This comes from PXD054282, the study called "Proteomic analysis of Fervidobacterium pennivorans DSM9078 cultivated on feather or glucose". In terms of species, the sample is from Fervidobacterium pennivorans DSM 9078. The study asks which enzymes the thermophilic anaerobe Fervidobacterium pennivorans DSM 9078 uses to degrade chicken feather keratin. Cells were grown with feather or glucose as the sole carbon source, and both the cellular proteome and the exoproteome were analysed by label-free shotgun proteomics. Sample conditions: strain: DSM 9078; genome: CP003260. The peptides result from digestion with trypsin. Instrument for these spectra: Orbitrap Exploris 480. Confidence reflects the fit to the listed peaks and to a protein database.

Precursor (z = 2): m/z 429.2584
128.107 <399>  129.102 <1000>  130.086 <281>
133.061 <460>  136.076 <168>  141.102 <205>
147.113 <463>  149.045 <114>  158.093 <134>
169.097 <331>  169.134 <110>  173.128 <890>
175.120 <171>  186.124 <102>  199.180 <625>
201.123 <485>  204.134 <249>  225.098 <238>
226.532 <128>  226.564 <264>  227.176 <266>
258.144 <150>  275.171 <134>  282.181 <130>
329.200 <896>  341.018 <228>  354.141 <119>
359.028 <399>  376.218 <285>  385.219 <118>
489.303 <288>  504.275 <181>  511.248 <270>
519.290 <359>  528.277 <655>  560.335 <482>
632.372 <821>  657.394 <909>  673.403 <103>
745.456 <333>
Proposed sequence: VTPALTQK
Probability: 0.99
Modifications: none
Chemical formula: C38H68N10O12
Calculated monoisotopic mass: 856.5018 Da
Error: +0.5 ppm
Share of listed intensity explained: 46%
Bonds covered: 6 of 7
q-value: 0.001
Source protein: Membrane-associated Zn-dependent protease (Ferpe_1301, H9UCY5)
Protein positions: 184-191
Organism: Fervidobacterium pennivorans
Order taken from the database: V1-T2
Ions assigned:
129.102,y1-H2O
657.394,y6
329.200,y6(2+)
173.128,a2
201.123,b2
560.335,y5
147.113,y1
489.303,y4
376.218,y3
130.086,y1-NH3
258.144,y2-NH3
275.171,y2
282.181,int. PAL